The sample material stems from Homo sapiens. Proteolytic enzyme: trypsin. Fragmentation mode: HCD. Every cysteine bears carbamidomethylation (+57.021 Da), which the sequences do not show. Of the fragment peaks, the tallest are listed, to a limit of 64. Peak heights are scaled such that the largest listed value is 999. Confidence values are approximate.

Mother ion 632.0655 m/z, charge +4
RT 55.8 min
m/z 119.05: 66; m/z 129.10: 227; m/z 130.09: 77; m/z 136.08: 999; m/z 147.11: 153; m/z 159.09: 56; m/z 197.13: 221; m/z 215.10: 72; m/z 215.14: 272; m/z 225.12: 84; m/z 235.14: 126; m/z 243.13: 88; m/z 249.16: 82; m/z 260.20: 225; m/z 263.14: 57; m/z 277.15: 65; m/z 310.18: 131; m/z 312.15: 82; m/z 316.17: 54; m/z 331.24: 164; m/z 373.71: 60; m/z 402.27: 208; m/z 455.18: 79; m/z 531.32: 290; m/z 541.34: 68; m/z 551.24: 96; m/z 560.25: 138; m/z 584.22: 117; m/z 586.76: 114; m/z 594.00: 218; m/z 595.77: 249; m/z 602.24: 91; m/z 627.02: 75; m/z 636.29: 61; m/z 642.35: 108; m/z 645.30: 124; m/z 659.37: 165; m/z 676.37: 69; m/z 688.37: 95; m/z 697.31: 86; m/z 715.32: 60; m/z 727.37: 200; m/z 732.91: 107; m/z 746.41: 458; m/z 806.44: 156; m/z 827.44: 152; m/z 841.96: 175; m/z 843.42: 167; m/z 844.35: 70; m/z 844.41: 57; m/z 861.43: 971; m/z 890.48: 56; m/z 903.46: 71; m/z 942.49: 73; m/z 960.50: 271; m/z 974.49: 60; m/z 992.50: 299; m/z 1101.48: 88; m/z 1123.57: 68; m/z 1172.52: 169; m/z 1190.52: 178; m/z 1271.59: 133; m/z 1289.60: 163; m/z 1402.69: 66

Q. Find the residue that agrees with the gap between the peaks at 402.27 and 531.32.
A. With a residue mass of 129.04, glutamate (E) matches the gap of 129.05.

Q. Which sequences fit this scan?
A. ELDDELM[Oxidation]KEAVLYVDSQEAALK (almost certain, 99%)

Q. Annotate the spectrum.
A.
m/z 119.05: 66 [unknown]; m/z 129.10: 227 [y1-H2O]; m/z 130.09: 77 [y1-NH3]; m/z 136.08: 999 [immonium Y]; m/z 147.11: 153 [y1]; m/z 159.09: 56 [unknown]; m/z 197.13: 221 [unknown]; m/z 215.10: 72 [internal VD]; m/z 215.14: 272 [a2]; m/z 225.12: 84 [b2-H2O]; m/z 235.14: 126 [internal YV-CO]; m/z 243.13: 88 [b2]; m/z 249.16: 82 [internal LY-CO]; m/z 260.20: 225 [y2]; m/z 263.14: 57 [internal YV]; m/z 277.15: 65 [internal LY]; m/z 310.18: 131 [unknown]; m/z 312.15: 82 [unknown]; m/z 316.17: 54 [unknown]; m/z 331.24: 164 [y3]; m/z 373.71: 60 [y7^2]; m/z 402.27: 208 [y4]; m/z 455.18: 79 [b4-H2O]; m/z 531.32: 290 [y5]; m/z 541.34: 68 [unknown]; m/z 551.24: 96 [b9-H2O^2]; m/z 560.25: 138 [b9^2]; m/z 584.22: 117 [b5-H2O]; m/z 586.76: 114 [b10-H2O^2]; m/z 594.00: 218 [unknown]; m/z 595.77: 249 [b10^2]; m/z 602.24: 91 [unknown]; m/z 627.02: 75 [unknown]; m/z 636.29: 61 [b11-H2O^2]; m/z 642.35: 108 [y6-NH3]; m/z 645.30: 124 [b11^2]; m/z 659.37: 165 [y6]; m/z 676.37: 69 [unknown]; m/z 688.37: 95 [unknown]; m/z 697.31: 86 [b6-H2O]; m/z 715.32: 60 [b6]; m/z 727.37: 200 [unknown]; m/z 732.91: 107 [unknown]; m/z 746.41: 458 [y7]; m/z 806.44: 156 [unknown]; m/z 827.44: 152 [unknown]; m/z 841.96: 175 [unknown]; m/z 843.42: 167 [y8-H2O]; m/z 844.35: 70 [b7-H2O]; m/z 844.41: 57 [y8-NH3]; m/z 861.43: 971 [y8]; m/z 890.48: 56 [unknown]; m/z 903.46: 71 [unknown]; m/z 942.49: 73 [y9-H2O]; m/z 960.50: 271 [y9]; m/z 974.49: 60 [unknown]; m/z 992.50: 299 [unknown]; m/z 1101.48: 88 [b9-H2O]; m/z 1123.57: 68 [y10]; m/z 1172.52: 169 [b10-H2O]; m/z 1190.52: 178 [b10]; m/z 1271.59: 133 [b11-H2O]; m/z 1289.60: 163 [b11]; m/z 1402.69: 66 [b12]

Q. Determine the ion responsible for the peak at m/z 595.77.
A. The annotation at m/z 595.77 is b10^2, which stands for the first 10 residues (ELDDELMKEA), charge 2+.

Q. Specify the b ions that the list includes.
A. b2, b6, b9, b10, b11 and b12.

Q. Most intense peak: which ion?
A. m/z 136.08 is labelled immonium Y, which refers to the immonium ion of tyrosine.